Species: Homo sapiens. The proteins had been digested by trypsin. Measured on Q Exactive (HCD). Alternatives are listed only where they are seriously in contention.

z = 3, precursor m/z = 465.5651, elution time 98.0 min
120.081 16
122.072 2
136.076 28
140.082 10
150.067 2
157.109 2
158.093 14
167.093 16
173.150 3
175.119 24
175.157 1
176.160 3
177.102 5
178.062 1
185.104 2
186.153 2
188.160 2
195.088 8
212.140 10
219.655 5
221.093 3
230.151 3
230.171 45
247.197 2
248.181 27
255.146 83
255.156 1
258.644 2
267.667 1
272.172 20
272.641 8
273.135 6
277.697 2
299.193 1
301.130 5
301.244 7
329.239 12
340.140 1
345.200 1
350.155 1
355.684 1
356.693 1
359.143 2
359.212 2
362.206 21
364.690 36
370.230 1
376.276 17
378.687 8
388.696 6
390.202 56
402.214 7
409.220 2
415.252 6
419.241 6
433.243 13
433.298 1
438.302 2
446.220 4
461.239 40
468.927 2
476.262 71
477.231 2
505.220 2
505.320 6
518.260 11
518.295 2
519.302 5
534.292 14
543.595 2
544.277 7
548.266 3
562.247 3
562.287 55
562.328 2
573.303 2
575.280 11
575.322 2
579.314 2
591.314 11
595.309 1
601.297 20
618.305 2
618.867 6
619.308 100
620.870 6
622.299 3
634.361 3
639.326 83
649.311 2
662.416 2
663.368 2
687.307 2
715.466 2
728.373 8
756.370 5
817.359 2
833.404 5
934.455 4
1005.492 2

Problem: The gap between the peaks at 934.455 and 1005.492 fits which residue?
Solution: A gap of 71.037 fits alanine (A), residue mass 71.037.

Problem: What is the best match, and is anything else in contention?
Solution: [TMT6plex]-C[Carbamidomethyl]ATGHYGFPR
Reliability: 99%

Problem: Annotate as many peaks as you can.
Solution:
- y1 +R, 175.119
- y2 +P, 272.172
- y3 +F, 419.241
- y4 +G, 476.262
- y5 +Y, 639.326
- y6(2+) +H, 388.696
- y7 +G, 833.404
- y8 +T, 934.455
- y9 +A, 1005.492
- b1 +[TMT6plex]-C[Carbamidomethyl], 390.202
- b2 +A, 461.239
- b3 +T, 562.287
- b4 +G, 619.308
- b5 +H, 756.370
- b5(2+), 378.687
- y1-18, 157.109
- y1-17, 158.093
- y2-17, 255.146
- y3-17, 402.214
- y5-17, 622.299
- b3-18, 544.277
- b4-18, 601.297
- a1, 362.206
- a2, 433.243
- a3, 534.292
- a4, 591.314
- a5, 728.373
- internal GH-28, 167.093
- internal GH, 195.088
- internal YG, 221.093
- internal HY-28, 273.135
- internal HY, 301.130
- internal HYGF, 505.220
- immonium F, 120.081
- immonium Y, 136.076
- cleaved tag, 230.171

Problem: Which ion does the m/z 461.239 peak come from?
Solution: The ion observed at m/z 461.239 is b2. It represents the first 2 residues (CA), charge 1+.

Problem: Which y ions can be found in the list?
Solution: y1, y2, y3, y4, y5, y6, y7, y8 and y9.

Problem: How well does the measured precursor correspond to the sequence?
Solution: The expected m/z is 465.5661, making the error -2.1 ppm.

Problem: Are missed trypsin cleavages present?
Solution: No, none.